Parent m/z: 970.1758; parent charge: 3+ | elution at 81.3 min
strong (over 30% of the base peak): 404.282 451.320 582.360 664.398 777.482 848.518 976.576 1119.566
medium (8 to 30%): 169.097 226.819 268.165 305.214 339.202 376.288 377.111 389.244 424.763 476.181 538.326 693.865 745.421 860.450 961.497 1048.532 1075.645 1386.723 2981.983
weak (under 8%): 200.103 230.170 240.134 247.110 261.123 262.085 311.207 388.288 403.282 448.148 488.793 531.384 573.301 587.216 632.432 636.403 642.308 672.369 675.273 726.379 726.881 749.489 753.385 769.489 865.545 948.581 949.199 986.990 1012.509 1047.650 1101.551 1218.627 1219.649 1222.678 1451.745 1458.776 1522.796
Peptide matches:
1) [+304.2071]-VPYIAQVM[+15.9949]NDAPAVASTDYMK[+304.2071] (99%)
Modifications: a TMTpro tag on the N-terminus, oxidation on M8 and a TMTpro tag on K21 | Backbone bonds with an ion: 17 of 20 | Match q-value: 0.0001 | Precursor neutral mass: 2907.506 Da
Ions assigned: int. AP = 169.097 | int. AQ = 200.103 | int. APA = 240.134 | int. VM[+15.9949] = 247.110 | int. PY = 261.123 | int. M[+15.9949]N = 262.085 | int. PAV = 268.165 | cleaved tag = 305.214 | int. APAV = 339.202 | a1 = 376.288 | int. M[+15.9949]ND = 377.111 | b1 = 404.282 | int. M[+15.9949]NDA = 448.148 | y1 = 451.320 | int. VM[+15.9949]ND = 476.181 | int. PYIAQ = 573.301 | y2 = 582.360 | a3 = 636.403 | b3 = 664.398 | int. PYIAQV = 672.369 | y10^2 = 693.865 | y3 = 745.421 | a4 = 749.489 | b4 = 777.482 | b5 = 848.518 | y4 = 860.450 | a6 = 948.581 | y5 = 961.497 | b6 = 976.576 | a7 = 1047.650 | y6 = 1048.532 | b7 = 1075.645 | y7-H2O = 1101.551 | y7 = 1119.566 | y8 = 1218.627 | b8 = 1222.678 | y10 = 1386.723 | b10 = 1451.745 | b11 = 1522.796

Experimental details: Digestion enzyme: trypsin. The data come from Orbitrap Fusion Lumos.